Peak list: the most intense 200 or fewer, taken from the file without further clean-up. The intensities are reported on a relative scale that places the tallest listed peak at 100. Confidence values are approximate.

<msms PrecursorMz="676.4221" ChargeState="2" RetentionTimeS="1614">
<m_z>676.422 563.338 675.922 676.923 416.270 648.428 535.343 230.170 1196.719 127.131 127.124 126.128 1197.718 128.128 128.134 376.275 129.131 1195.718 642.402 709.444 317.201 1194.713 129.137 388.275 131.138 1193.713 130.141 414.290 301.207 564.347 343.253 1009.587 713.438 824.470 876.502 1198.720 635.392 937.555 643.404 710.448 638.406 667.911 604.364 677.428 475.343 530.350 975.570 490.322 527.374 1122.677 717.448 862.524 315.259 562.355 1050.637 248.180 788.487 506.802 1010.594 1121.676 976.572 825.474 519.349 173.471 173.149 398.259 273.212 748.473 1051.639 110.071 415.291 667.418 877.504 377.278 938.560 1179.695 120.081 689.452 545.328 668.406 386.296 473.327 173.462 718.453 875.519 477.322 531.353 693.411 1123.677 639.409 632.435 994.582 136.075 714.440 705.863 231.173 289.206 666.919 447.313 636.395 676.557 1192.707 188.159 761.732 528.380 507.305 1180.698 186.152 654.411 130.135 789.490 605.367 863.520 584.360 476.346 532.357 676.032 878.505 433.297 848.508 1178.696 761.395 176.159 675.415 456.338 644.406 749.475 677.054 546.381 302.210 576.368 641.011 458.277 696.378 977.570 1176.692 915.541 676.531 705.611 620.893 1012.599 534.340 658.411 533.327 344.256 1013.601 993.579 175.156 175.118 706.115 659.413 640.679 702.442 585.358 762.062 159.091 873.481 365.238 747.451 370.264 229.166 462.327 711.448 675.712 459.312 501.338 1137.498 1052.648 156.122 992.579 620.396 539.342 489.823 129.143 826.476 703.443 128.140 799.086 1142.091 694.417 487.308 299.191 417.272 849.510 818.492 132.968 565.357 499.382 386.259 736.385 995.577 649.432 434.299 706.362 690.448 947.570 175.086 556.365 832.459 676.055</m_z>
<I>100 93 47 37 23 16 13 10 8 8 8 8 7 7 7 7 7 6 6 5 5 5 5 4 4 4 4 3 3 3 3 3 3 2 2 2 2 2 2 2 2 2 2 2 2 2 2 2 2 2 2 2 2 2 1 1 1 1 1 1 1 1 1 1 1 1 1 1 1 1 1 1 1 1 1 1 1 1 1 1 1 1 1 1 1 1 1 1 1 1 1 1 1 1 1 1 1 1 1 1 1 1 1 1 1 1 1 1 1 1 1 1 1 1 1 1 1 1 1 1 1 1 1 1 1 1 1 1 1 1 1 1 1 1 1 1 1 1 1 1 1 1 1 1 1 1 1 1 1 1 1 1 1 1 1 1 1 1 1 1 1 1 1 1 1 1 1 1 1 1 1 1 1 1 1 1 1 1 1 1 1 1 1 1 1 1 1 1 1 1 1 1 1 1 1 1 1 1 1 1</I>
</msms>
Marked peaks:
376.275,y1
477.322,y2
635.392,y4
748.473,y5
862.524,y6
1009.587,y7
343.253,b1
490.322,b2
604.364,b3
717.448,b4
788.487,b5
875.519,b6
459.312,y2-H2O
315.259,a1
462.327,a2
576.368,a3
689.452,a4
667.418,precursor-H2O^2
667.911,precursor-NH3^2
676.422,precursor^2
120.081,F immonium
230.170,intact tag
126.128,reporter
127.124,reporter
127.131,reporter
128.128,reporter
128.134,reporter
128.140,reporter
129.131,reporter
129.137,reporter
129.143,reporter
130.135,reporter
130.141,reporter
131.138,reporter
231.173,intact tag iso1
344.256,b1 iso1
377.278,y1 iso1
605.367,b3 iso1
636.395,y4 iso1
668.406,precursor-NH3^2 iso1
676.923,precursor^2 iso1
677.428,precursor^2 iso2
718.453,b4 iso1
749.475,y5 iso1
789.490,b5 iso1
863.520,y6 iso1
1010.594,y7 iso1
Peptide call: (tmt)-LFNLASTK(tmt) (0.90)
Modified residues: a TMT 6/10/11-plex tag on the N-terminus and a TMT 6/10/11-plex tag on K8 | Chemical formula: C57[13C]8H108N12[15N]2O16 | Calculated monoisotopic mass: 1350.8277 Da | Precursor error: +1.5 ppm | Backbone bonds with an ion: 7 of 7 | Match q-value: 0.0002 | Precursor neutral mass: 1350.830 Da
Likely interfering peptide: (tmt)-ALLDAYVK(tmt), charge 2, m/z 675.92; its peaks: b2 414.290, y2 475.343, b3 527.374, y3 638.406, b4 642.402, y4 709.444, b5 713.438, y5 824.470, b6 876.502, y6 937.555, b7 975.570, y7 1050.637

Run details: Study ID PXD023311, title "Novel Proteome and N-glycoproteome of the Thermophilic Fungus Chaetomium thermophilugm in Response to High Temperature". In terms of species, the sample is from Thermochaetoides thermophila. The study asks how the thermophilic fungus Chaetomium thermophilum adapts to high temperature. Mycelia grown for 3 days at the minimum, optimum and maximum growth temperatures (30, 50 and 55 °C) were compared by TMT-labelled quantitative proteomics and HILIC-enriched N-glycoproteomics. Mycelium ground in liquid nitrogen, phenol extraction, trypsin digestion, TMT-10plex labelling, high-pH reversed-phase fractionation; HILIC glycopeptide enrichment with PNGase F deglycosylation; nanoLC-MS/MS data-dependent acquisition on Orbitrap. Proteins were proteolysed with trypsin. Recorded with HCD fragmentation (instrument: Q Exactive Plus).